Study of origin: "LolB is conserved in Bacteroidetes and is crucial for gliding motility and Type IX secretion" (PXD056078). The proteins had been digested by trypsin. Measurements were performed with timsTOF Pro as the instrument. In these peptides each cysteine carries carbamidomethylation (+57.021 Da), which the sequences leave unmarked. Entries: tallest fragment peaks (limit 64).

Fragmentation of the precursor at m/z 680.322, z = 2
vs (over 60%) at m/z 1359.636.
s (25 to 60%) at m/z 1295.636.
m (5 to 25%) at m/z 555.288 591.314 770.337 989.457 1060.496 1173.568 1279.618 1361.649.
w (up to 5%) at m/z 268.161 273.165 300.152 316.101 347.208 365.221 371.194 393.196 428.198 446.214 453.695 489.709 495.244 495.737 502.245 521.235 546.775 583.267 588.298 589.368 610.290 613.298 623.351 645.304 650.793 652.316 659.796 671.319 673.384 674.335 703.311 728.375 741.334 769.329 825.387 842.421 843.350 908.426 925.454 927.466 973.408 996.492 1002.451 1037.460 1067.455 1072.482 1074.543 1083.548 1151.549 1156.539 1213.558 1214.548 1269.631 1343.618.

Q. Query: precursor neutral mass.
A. A neutral mass of 1358.629 Da follows from (m/z − 1.00728) × 2.

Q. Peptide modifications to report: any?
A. Yes. Modification list: oxidation on M5.

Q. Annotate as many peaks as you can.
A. 365.22: y3, 591.31: y5, 728.38: y6, 842.42: y7, 989.46: y8, 1060.50: y9, 1173.57: y10, 300.15: b3, 371.19: b4, 769.33: b7, 347.21: y3-H2O, 825.39: y7-NH3, 925.45: y8-CH4SO, 996.49: y9-CH4SO, 1156.54: y10-NH3, 489.71: b9-NH3^2, 741.33: a7, 671.32: parent-H2O^2, 1359.64: parent

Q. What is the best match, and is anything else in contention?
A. ADLAM(+15.99)NHPEAFK (secure, 99%)

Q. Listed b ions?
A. b3, b4 and b7.

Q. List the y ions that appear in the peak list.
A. y3, y5, y6, y7, y8, y9 and y10.